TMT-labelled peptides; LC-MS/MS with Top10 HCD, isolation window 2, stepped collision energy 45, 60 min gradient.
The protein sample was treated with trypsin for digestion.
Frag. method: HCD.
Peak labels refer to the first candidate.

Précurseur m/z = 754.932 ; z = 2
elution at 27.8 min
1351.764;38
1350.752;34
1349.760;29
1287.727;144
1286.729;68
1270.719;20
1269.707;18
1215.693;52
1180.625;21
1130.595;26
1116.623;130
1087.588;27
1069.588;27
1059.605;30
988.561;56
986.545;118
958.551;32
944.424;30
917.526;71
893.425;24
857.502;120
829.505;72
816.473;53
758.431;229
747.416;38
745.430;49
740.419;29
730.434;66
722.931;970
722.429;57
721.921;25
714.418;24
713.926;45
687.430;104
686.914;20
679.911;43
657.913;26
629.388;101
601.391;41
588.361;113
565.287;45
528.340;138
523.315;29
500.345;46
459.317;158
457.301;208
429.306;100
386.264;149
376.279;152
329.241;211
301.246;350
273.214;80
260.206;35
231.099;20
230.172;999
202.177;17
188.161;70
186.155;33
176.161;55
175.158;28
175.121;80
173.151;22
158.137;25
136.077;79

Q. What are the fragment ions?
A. 230.172 (intact tag), 301.246 (a1), 329.241 (b1), 376.279 (y1), 386.264 (b2), 429.306 (a3), 457.301 (b3), 459.317 (y2-CH4SO), 500.345 (a4), 523.315 (y2), 528.340 (b4), 588.361 (y3-CH4SO), 601.391 (a5), 629.388 (b5), 687.430 (y4-CH4SO), 722.931 (precursor-CH4SO(2+)), 730.434 (a6), 740.419 (b6-H2O), 758.431 (b6), 816.473 (y5-CH4SO), 829.505 (a7), 857.502 (b7), 917.526 (y6-CH4SO), 958.551 (a8), 986.545 (b8), 988.561 (y7-CH4SO), 1059.605 (y8-CH4SO), 1069.588 (b9-CH4SO), 1116.623 (y9-CH4SO), 1180.625 (y9)

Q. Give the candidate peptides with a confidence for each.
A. [+229.1629]-VGAATEVEM[+15.9949]K[+229.1629]
Certainty: 99%
Not ruled out: n/a

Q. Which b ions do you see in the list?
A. b1, b2, b3, b4, b5, b6, b7 and b8.

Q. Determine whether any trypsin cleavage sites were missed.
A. No missed cleavages.

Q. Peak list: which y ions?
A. y1, y2 and y9.

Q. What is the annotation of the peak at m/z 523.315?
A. That peak, m/z 523.315, is y2: the last 2 residues (MK), charge 1+.